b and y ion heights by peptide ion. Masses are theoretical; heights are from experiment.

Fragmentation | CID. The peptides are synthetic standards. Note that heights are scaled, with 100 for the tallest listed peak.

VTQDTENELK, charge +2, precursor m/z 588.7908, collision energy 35
201.123 12 b(2)
260.197 12 y(2)
329.182 3 b(3)
367.190 1 y(6)++
389.239 8 y(3)
424.703 1 y(7)++
444.209 10 b(4)
488.733 100 y(8)++
503.282 17 y(4)
539.257 44 y(9)++
545.257 11 b(5)
632.325 16 y(5)
674.299 5 b(6)
733.373 22 y(6)
788.342 3 b(7)
848.400 55 y(7)
917.385 8 b(8)
976.458 45 y(8)
1030.469 11 b(9)
1077.506 5 y(9)

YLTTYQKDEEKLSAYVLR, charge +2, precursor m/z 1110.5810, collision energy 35
378.202 2 b(3)
387.271 5 y(3)
479.250 2 b(4)
550.335 16 y(4)
571.772 2 b(9)++
604.338 4 y(10)++
621.372 17 y(5)
636.293 4 b(10)++
642.313 5 b(5)
708.404 57 y(6)
725.899 6 y(12)++
770.372 8 b(6)
789.928 6 y(13)++
800.399 2 b(13)++
821.488 51 y(7)
835.917 3 b(14)++
871.460 26 y(14)++
898.467 6 b(7)
921.983 17 y(15)++
949.583 59 y(8)
972.507 92 y(16)++
1013.494 32 b(8)
1023.525 6 b(17)++
1029.049 19 y(17)++
1078.625 54 y(9)
1142.536 14 b(9)
1207.668 68 y(10)
1271.579 22 b(10)
1322.695 100 y(11)
1399.674 17 b(11)
1450.790 67 y(12)
1512.758 20 b(12)
1578.849 36 y(13)
1599.790 9 b(13)
1670.827 9 b(14)
1741.912 12 y(14)
1833.891 6 b(15)
1842.960 2 y(15)
1932.959 3 b(16)
1944.007 4 y(16)

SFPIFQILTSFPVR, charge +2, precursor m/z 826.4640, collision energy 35
235.108 1 b(2)
274.187 1 y(2)
332.160 2 b(3)
371.240 43 y(3)
445.245 4 b(4)
518.309 100 y(4)
530.811 1 y(9)++
592.313 4 b(5)
604.345 2 y(10)++
605.341 54 y(5)
706.388 76 y(6)
720.372 5 b(6)
782.948 1 y(13)++
819.472 29 y(7)
833.456 3 b(7)
932.556 21 y(8)
946.540 14 b(8)
1047.587 13 b(9)
1060.615 18 y(9)
1134.619 17 b(10)
1207.683 18 y(10)
1281.688 7 b(11)
1320.767 2 y(11)
1378.741 1 b(12)
1417.820 6 y(12)
1477.809 4 b(13)